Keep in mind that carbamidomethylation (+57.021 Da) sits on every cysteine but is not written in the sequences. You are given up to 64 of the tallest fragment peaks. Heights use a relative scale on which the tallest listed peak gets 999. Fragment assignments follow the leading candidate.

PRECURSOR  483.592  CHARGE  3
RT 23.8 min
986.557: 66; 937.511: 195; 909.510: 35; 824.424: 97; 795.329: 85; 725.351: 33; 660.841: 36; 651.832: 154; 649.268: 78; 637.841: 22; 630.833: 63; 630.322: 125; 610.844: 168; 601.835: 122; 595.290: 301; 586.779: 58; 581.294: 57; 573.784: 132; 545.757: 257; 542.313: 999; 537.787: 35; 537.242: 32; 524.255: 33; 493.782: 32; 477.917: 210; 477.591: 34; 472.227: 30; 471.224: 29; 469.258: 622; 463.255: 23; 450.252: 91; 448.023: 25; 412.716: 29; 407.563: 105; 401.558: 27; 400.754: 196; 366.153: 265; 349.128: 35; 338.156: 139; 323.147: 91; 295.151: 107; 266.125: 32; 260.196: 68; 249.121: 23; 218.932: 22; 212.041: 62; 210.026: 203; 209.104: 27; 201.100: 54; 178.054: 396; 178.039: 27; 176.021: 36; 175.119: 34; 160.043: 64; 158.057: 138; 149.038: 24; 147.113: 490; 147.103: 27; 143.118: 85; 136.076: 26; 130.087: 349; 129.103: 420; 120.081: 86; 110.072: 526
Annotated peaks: y1 = 147.11, y2 = 260.20, y7^2 = 400.75, y9 = 986.56, y9^2 = 493.78, y10^2 = 542.31, y11^2 = 610.84, y11^3 = 407.56, y13^3 = 450.25, b2 = 158.06, b4 = 366.15, b7 = 649.27, b11^2 = 545.76, b12^2 = 595.29, b13^2 = 651.83, y1-H2O = 129.10, y1-NH3 = 130.09, y11-H2O^2 = 601.84, y12-NH3^2 = 637.84, b10-H2O^2 = 472.23, b11-NH3^2 = 537.24, b12-NH3^2 = 586.78, a3 = 201.10, a4 = 338.16, precursor-H2O^3 = 477.59, precursor-NH3^3 = 477.92, int(AH) = 209.10, int(GAH) = 266.13, Imm-H = 110.07
Possible peptides: {"(+43.01)-GGAHPGEGRVEVLK": "85%", "none of these": "15%"}
Modifications: carbamylation on the N-terminus
Chemical formula: C61H101N21O20
Explained intensity: 64%
Precursor neutral mass: 1447.754 Da

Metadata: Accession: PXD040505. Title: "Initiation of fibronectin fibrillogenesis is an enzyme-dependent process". The biological material was derived from Homo sapiens. Peptides were generated by digestion with trypsin. Fragmentation technique: HCD.